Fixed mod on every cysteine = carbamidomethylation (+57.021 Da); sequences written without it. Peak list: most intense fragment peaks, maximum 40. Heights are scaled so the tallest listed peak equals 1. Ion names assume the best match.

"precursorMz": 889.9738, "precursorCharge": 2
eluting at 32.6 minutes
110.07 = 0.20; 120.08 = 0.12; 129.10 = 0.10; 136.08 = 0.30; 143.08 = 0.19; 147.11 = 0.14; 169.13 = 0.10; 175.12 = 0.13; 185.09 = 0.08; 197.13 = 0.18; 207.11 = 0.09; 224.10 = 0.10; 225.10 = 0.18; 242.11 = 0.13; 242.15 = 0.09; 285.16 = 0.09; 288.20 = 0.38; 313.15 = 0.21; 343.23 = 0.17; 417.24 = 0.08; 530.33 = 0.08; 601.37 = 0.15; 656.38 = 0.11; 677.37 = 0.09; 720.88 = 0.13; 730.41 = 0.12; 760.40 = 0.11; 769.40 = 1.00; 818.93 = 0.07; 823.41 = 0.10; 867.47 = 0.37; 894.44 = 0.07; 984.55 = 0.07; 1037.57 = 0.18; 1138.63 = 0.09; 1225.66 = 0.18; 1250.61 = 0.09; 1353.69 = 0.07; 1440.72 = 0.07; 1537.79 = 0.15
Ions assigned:
mz,ion
175.12,y_1
288.20,y_2
417.24,y_3
530.33,y_4
601.37,y_5
730.41,y_6
867.47,y_7
1037.57,y_9
1138.63,y_10
1225.66,y_11
1353.69,y_13
677.37,y_13²⁺
720.88,y_14²⁺
1537.79,y_15
769.40,y_15²⁺
818.93,y_16²⁺
143.08,b_2
242.15,b_3
760.40,y_15-H2O²⁺
169.13,int. VP-CO
185.09,int. PS
197.13,int. VP
224.10,int. PSG-H2O
242.11,int. PSG
313.15,int. PSGA
110.07,imm. H
Best hit: AAVPSGASTGIHEALELR, 99%
Modifications: none; Calculated monoisotopic mass: 1777.9323 Da; Precursor error: +0.4 ppm; Matched intensity: 73%; Organism: Salmo salar

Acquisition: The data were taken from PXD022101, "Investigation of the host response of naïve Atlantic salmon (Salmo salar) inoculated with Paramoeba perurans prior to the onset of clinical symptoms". Organism(s): Salmo salar. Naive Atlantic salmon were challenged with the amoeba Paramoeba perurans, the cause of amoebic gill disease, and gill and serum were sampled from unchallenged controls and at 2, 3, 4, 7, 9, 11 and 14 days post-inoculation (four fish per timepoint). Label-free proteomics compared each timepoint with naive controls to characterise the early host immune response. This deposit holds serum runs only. Cleavage enzyme: trypsin. Which instrument and fragmentation? Q Exactive and HCD.